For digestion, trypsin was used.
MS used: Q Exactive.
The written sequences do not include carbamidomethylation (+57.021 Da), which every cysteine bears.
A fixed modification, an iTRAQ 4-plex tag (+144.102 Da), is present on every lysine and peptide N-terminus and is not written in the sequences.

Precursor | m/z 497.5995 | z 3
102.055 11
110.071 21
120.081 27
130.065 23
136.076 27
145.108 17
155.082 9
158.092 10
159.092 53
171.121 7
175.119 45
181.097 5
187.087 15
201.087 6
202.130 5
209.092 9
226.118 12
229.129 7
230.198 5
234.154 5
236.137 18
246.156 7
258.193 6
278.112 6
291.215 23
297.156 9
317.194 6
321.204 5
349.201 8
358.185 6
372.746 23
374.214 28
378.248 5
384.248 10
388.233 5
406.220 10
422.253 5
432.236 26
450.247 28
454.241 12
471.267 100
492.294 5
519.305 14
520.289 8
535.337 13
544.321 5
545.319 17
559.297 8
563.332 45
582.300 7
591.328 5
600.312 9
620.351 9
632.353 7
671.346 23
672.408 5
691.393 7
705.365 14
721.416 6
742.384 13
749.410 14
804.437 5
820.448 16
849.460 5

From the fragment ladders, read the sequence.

The precursor, m/z 497.5995 with charge state 3+, has neutral mass 1489.777 Da.

y series, C-terminal end first, starting from the mass of water plus a proton (19.018):
y1 175.119: +156.101 = R
y2 246.156: +71.037 = A
y3 317.194: +71.038 = A
y4 374.214: +57.020 = G
y5 471.267: +97.053 = P
y6 600.312: +129.045 = E
y7 671.346: +71.034 = A
y8 742.384: +71.038 = A
Beyond the last y ion, up to the whole peptide (MH+): 748.40 = a gap that this step does not resolve

b series, N-terminal end first, starting from the mass of a proton (1.007):
b1 202.130: +201.123 = G with the terminal +144.10
b2 349.201: +147.071 = F
b3 450.247: +101.046 = T
b4 563.332: +113.085 = L/I
b5 749.410: +186.078 = W
b6 820.448: +71.038 = A

The peptide that matches is GFTLWAAEPGAAR, with a calculated mass of 1489.780 Da. The ladders do not distinguish L from I.

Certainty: 99%
Peak annotations: 102.055 immonium E, 120.081 immonium F, 145.108 whole tag, 155.082 int PG, 158.092 y1-17, 159.092 immonium W, 175.119 y1, 201.087 int AE, 202.130 b1, 226.118 int PGA, 229.129 y2-17, 236.137 y5^2, 246.156 y2, 297.156 int PGAA, 317.194 y3, 321.204 a2, 349.201 b2, 374.214 y4, 422.253 a3, 432.236 b3-18, 450.247 b3, 454.241 y5-17, 471.267 y5, 535.337 a4, 545.319 b4-18, 563.332 b4, 582.300 y6-18, 600.312 y6, 671.346 y7, 721.416 a5, 742.384 y8, 749.410 b5, 820.448 b6